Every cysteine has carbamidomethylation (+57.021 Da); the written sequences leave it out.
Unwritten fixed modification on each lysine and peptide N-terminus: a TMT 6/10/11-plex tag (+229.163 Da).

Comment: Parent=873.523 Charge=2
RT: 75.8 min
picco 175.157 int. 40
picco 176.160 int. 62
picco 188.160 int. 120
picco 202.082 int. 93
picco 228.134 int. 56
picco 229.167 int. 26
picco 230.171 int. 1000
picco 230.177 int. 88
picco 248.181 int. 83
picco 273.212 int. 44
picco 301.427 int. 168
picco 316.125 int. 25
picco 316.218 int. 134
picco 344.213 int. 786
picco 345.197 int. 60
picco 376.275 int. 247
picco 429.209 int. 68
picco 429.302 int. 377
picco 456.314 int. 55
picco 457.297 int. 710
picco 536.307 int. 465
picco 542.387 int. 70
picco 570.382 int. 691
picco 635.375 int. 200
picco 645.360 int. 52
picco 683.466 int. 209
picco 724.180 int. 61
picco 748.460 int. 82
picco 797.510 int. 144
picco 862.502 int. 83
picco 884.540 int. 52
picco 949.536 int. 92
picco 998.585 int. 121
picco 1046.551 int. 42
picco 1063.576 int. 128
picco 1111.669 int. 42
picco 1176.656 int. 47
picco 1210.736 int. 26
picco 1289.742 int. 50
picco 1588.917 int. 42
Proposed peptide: NILINSNLVCK, 0.99
PTMs: only the fixed ones | Share of listed intensity explained: 87%
Explained peaks:
- int(NS), 202.082
- int(IN), 228.134
- tag ion, 230.171
- int(NSN), 316.125
- a1, 316.218
- b1, 344.213
- y1, 376.275
- int(INSN), 429.209
- a2, 429.302
- b2, 457.297
- y2, 536.307
- a3, 542.387
- b3, 570.382
- y3, 635.375
- b4, 683.466
- y4, 748.460
- b5, 797.510
- y5, 862.502
- b6, 884.540
- y6, 949.536
- b7, 998.585
- y7-NH3, 1046.551
- y7, 1063.576
- b8, 1111.669
- y8, 1176.656
- b9, 1210.736
- y9, 1289.742

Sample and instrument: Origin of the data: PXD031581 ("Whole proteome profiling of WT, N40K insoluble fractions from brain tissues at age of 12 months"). The origin of the sample is Mus musculus. Conditions of this sample: run type: fraction series; material: hippocampus; time: 12 months of age; extract: RIPA-insoluble fraction (8 M urea, 2% SDS); tmt mix: wild type and N40K transgenic; fraction: 35. Protein cleavage by trypsin. Precursors were fragmented using HCD; instrument: Q Exactive HF.